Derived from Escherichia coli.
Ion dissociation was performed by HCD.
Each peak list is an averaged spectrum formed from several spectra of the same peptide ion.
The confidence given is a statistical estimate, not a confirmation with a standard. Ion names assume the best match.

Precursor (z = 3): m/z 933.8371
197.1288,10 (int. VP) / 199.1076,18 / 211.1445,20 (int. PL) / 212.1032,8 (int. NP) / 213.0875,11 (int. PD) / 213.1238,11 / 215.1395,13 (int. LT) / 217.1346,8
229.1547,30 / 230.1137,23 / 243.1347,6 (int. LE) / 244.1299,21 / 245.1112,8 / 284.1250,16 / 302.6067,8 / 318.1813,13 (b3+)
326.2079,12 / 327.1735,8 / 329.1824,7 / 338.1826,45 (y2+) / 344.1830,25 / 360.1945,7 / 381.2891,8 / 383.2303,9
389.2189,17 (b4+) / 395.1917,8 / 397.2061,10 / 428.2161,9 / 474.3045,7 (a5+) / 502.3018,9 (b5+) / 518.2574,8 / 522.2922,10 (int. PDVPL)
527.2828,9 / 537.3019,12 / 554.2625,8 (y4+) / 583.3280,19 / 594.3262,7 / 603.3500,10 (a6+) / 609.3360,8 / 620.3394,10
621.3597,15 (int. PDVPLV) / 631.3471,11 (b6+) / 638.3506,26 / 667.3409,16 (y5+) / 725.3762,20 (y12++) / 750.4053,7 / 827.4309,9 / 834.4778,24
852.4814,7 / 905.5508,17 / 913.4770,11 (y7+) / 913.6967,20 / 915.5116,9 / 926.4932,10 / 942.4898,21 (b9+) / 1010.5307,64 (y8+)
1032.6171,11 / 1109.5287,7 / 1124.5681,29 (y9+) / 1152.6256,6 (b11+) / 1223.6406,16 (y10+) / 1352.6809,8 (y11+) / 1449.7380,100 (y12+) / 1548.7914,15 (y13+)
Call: GLFALEPDVPLVVPEVNPFVLTDYR [firm]
Modified residues: none | Molecular formula: C133H203N29O37 | Theoretical neutral mass: 2798.4895 Da | Share of listed intensity explained: 53% | Protein: USG-1 protein (usg, P08390) | Residues the ladder does not order: G1-F3, P7-V9, P10-L11, F19-V20, T22-D23, Y24-R25